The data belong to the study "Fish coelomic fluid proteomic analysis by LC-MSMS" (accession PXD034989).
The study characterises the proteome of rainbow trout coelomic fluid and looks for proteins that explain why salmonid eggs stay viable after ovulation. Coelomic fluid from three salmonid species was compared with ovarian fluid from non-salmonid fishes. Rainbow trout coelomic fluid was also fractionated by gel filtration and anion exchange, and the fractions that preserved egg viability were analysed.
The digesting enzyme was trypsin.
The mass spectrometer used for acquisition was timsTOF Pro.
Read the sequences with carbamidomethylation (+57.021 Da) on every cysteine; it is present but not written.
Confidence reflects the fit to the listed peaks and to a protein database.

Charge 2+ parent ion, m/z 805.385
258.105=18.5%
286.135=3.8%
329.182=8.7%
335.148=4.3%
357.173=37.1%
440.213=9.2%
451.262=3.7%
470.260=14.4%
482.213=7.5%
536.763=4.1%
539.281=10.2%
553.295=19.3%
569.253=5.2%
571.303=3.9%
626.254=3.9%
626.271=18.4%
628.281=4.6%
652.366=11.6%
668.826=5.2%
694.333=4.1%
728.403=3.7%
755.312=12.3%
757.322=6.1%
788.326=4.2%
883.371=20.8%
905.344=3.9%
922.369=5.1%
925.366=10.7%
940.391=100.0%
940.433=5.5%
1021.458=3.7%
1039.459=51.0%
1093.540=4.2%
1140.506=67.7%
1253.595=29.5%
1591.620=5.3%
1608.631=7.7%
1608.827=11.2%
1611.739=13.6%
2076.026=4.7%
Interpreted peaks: 335.148 y2, 482.213 y3, 569.253 y4, 626.271 y5, 755.312 y6, 883.371 y7, 940.391 y8, 1039.459 y9, 1140.506 y10, 1253.595 y11, 258.105 b3, 357.173 b4, 470.260 b5, 571.303 b6, 922.369 y8-H2O, 1021.458 y9-H2O, 553.295 b6-H2O, 652.366 b7-H2O, 329.182 a4
Rank 1: DAAVLTVGQEGSFCR
P(correct): 0.99
Competing matches: none close
Modifications: only the fixed ones
Molecular formula: C67H108N20O24S
Share of listed intensity explained: 77%